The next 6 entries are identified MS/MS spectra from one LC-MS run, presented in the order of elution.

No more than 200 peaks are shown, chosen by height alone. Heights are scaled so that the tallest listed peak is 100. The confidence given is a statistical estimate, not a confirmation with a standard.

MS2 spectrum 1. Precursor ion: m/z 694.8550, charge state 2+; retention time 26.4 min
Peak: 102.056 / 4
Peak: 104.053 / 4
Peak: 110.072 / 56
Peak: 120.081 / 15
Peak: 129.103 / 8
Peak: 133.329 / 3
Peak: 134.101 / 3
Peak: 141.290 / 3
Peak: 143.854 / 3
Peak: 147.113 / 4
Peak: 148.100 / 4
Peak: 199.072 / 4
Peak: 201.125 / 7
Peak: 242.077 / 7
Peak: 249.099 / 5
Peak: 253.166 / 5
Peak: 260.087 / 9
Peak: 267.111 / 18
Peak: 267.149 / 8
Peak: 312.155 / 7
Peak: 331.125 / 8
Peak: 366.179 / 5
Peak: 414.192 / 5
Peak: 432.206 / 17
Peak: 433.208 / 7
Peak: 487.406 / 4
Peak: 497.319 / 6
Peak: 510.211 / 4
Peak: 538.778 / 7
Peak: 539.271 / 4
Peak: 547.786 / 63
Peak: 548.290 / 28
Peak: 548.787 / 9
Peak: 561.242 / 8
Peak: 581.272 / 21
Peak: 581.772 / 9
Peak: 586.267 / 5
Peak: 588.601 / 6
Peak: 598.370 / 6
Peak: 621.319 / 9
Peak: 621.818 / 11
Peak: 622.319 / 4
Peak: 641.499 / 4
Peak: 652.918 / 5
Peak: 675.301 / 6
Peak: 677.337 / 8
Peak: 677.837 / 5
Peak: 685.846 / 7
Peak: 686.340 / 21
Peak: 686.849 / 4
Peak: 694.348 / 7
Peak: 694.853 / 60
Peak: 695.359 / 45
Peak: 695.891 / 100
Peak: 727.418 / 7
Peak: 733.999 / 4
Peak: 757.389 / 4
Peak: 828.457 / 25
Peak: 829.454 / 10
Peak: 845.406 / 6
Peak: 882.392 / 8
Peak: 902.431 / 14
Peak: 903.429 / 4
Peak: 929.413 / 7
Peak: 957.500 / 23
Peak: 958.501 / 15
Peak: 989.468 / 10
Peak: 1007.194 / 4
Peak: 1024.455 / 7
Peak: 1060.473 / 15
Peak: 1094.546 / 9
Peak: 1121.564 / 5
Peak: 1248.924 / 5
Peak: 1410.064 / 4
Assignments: E immonium 102.06, H immonium 110.07, F immonium 120.08, y1-H2O 129.10, y1 147.11, HE-H2O internal 249.10, HE internal 267.11, a2 267.15, b3-H2O 414.19, b3 432.21, b3 isotope 433.21, y4 497.32, y9-H2O^2 538.78, y9-NH3^2 539.27, y9^2 547.79, y9^2 isotope 548.29, y9^2 2nd isotope 548.79, b4 561.24, y5 598.37, y10^2 621.32, y10^2 isotope 621.82, y10^2 2nd isotope 622.32, parent-H2O^2 685.85, parent-NH3^2 686.34, parent^2 694.85, parent^2 isotope 695.36, y6 727.42, y7 828.46, y7 isotope 829.45, y8 957.50, y8 isotope 958.50, y9 1094.55
Peptide call: FFHETETPRPK
Posterior probability: 99%
Backbone bonds with an ion: 8 of 10; From protein: NADH dehydrogenase [ubiquinone] 1 alpha subcomplex subunit 6 (Ndufa6, Q9CQZ5); Residues: 109-119

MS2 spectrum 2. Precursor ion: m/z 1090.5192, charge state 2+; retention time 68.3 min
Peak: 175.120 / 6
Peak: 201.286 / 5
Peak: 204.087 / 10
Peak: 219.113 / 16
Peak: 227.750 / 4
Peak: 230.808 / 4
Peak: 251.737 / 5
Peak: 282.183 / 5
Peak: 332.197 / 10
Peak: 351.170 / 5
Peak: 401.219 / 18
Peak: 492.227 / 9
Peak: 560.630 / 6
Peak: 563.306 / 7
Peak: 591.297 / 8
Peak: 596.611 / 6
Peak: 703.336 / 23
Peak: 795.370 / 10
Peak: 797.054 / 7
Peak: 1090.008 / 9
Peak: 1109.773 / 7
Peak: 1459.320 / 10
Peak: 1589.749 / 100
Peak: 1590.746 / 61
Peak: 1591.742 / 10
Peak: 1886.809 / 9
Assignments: y1 175.12, b2 219.11, b3 332.20, b4 492.23, b5 591.30, y6 703.34, y15^2 795.37, y15 1589.75, y15 isotope 1590.75, y15 2nd isotope 1591.74
Peptide call: AFLC[Carbamidomethyl]VPEGTSSTLNPTQSDR
Posterior probability: 90%
Backbone bonds with an ion: 6 of 19

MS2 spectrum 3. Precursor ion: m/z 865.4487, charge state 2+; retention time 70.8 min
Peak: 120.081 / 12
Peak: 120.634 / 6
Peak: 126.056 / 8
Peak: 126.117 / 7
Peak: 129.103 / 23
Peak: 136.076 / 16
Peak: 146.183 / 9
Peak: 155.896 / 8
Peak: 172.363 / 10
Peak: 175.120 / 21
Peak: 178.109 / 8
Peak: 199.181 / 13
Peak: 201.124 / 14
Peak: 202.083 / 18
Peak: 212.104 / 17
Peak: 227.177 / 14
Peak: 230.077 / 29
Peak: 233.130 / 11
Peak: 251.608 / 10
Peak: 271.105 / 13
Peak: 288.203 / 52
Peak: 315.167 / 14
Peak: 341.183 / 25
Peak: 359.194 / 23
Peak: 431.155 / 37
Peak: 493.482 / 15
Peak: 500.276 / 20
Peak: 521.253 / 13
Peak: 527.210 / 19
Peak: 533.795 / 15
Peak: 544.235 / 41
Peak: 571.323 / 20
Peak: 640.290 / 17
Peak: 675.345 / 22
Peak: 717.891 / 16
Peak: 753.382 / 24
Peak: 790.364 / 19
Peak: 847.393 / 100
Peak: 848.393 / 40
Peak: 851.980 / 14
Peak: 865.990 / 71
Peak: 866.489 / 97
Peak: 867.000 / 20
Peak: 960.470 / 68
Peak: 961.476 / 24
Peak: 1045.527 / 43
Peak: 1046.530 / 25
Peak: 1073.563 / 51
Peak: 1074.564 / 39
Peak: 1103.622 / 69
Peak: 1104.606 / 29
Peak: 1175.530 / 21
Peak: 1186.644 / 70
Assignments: y1 175.12, II-CO internal 199.18, a2 202.08, II internal 227.18, b2 230.08, y2 288.20, SNI internal 315.17, b4 431.16, b5-NH3 527.21, b5 544.24, b6-NH3 640.29, y6 675.35, b7-NH3 753.38, y7 790.36, y8 847.39, y8 isotope 848.39, y9 960.47, y9 isotope 961.48, y10 1073.56, y10 isotope 1074.56, y11 1186.64
Peptide call: DNSNIILLGDSQGDLR
Posterior probability: 99%
Backbone bonds with an ion: 10 of 15; From protein: Cytosolic 5'-nucleotidase 3A (Nt5c3a, Q9D020); Residues: 263-278

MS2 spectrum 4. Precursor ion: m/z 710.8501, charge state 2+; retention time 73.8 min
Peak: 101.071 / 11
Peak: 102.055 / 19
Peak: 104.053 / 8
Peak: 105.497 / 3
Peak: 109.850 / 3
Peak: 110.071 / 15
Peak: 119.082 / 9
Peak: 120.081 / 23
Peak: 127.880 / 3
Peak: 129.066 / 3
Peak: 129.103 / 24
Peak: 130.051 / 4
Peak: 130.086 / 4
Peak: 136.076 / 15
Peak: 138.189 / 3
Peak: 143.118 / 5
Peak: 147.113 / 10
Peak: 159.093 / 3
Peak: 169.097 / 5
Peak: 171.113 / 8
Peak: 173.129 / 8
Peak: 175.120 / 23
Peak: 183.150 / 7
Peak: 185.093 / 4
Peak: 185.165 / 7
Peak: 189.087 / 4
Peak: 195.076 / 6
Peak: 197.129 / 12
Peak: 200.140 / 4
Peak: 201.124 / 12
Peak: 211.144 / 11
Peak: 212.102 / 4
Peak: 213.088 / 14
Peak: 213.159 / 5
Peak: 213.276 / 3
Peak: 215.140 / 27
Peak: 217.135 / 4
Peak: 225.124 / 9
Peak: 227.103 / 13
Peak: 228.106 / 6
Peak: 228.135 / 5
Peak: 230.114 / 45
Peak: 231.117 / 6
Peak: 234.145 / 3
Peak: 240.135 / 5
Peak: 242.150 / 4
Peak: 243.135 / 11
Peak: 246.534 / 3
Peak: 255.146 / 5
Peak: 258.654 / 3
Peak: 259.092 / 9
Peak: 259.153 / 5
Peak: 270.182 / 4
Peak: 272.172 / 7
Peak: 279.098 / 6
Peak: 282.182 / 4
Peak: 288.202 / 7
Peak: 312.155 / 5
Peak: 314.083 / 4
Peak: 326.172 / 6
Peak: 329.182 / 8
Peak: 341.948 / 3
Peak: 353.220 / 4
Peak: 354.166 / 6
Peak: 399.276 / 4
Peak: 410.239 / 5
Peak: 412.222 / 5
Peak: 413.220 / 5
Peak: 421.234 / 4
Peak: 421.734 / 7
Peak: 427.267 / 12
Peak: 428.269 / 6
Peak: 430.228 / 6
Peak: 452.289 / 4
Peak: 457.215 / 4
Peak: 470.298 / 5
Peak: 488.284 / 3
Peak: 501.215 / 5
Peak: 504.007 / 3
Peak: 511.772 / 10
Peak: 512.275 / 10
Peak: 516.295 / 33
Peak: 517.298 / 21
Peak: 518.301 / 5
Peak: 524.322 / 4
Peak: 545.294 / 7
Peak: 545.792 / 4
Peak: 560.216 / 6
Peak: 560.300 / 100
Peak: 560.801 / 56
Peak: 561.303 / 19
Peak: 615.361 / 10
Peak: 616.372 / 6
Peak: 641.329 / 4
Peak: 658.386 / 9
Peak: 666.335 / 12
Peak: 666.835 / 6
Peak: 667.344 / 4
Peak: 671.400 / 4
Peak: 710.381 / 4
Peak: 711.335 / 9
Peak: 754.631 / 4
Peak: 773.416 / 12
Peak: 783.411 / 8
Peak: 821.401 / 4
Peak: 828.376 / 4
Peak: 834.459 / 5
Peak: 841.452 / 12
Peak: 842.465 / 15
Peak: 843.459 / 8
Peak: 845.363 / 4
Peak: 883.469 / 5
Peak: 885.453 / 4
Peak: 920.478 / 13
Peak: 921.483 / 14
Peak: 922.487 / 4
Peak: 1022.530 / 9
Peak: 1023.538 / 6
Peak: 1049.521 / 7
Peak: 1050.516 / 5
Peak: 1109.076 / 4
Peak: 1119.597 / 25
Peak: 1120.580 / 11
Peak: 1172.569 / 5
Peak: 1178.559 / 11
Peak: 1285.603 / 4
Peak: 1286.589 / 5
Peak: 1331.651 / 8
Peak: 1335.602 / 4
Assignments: a1 102.06, F immonium 120.08, y1 175.12, a2 215.14, b2-H2O 225.12, b2 243.14, y2 288.20, b3-H2O 354.17, y4 488.28, b4 501.22, y6 658.39, y7 773.42, y8 920.48, y8 isotope 921.48, y8 2nd isotope 922.49, y9 1049.52, y9 isotope 1050.52, y10 1178.56
Peptide call: EIEEFDGLEALR
Posterior probability: 99%
Backbone bonds with an ion: 8 of 11; From protein: Ran GTPase-activating protein 1 (Rangap1, P46061); Residues: 44-55

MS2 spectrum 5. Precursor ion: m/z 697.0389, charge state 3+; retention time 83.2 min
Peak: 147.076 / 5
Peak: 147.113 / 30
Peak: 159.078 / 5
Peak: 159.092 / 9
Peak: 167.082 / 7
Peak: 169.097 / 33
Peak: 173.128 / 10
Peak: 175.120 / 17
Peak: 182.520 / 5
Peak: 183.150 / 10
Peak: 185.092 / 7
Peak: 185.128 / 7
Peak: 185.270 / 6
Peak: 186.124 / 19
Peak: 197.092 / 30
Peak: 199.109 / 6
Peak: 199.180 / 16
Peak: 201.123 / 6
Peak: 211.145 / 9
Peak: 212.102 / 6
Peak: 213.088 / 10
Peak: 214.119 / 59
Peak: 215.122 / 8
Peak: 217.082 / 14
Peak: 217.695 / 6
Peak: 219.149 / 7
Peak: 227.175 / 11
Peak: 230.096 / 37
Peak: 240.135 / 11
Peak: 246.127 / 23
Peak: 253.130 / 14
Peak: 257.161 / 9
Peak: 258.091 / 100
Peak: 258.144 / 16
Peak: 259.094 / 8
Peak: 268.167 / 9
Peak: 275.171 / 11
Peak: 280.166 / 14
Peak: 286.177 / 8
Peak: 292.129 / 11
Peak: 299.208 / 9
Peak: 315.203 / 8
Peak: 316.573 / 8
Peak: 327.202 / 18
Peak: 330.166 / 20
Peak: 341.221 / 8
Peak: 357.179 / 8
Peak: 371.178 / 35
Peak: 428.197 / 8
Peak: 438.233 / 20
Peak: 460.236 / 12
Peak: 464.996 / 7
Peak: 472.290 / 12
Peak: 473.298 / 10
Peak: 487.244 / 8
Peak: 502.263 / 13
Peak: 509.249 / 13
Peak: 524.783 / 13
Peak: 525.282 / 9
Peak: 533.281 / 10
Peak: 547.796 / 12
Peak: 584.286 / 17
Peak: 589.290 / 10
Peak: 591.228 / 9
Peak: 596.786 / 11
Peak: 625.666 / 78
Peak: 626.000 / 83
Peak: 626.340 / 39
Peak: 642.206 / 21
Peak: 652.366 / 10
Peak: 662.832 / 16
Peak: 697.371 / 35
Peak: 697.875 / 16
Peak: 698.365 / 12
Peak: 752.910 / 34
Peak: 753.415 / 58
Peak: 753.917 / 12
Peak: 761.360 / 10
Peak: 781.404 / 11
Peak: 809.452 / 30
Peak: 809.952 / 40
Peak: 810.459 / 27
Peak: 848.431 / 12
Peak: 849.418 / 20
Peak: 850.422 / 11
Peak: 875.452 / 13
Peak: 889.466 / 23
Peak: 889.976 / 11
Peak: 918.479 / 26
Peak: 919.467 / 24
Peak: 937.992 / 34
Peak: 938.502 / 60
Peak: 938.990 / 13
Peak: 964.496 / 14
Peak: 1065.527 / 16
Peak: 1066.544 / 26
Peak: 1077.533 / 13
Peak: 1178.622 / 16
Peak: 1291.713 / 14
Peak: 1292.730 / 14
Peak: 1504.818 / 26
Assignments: y1 147.11, a2 186.12, b2-NH3 197.09, b2 214.12, b2 isotope 215.12, y2-H2O 257.16, y2-NH3 258.14, y2 275.17, IGGV internal 327.20, PC[Carbamidomethyl]IG internal 428.20, y3 438.23, y8^2 533.28, b5 584.29, y16^3 625.67, y16^3 isotope 626.00, y16^3 2nd isotope 626.34, y5 652.37, y13^2 752.91, y13^2 isotope 753.42, y13^2 2nd isotope 753.92, y6 781.40, y14^2 809.45, y14^2 isotope 809.95, y14^2 2nd isotope 810.46, y15^2 889.47, y7 918.48, y16^2 937.99, y16^2 isotope 938.50, y8 1065.53, y9 1178.62, y10 1291.71, y13 1504.82
Peptide call: VNPC[Carbamidomethyl]IGGVILFHETLYQK as its M+1 isotope
Posterior probability: 90%
Backbone bonds with an ion: 13 of 17

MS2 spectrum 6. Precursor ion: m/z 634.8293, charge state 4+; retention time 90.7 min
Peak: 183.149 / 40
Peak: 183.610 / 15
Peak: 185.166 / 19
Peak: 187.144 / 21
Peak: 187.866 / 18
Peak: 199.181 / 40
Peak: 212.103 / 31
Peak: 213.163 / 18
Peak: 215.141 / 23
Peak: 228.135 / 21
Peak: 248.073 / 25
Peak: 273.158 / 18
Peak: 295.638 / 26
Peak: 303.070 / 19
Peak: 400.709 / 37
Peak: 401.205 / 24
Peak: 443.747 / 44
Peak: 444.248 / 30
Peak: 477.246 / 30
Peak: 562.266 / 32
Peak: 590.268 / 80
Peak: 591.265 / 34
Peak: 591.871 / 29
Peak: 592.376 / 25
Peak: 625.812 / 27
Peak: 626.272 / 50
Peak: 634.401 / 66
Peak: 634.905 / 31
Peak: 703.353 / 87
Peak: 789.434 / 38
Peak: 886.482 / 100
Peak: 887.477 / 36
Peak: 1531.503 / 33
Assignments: LT-CO internal 187.14, PN internal 212.10, LT internal 215.14, VQ internal 228.14, b5^2 295.64, b7^2 400.71, y8^2 443.75, y8^2 isotope 444.25, y4 477.25, b5 590.27, b6 703.35, y7 789.43, y8 886.48, y8 isotope 887.48
Peptide call: THHDVIPISC[Carbamidomethyl]LTEFPNVVQMAK
Posterior probability: 90%
Backbone bonds with an ion: 6 of 21; From protein: Rap1 GTPase-activating protein 1 (Rap1gap, A2ALS5); Residues: 137-158

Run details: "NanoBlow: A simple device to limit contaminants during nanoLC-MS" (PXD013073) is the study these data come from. Sample: Mus musculus. Recorded for this sample: material: brain tryptic digest; dose: 100 ng peptide injected. The protease used was trypsin. Run on Q Exactive, fragmented with HCD.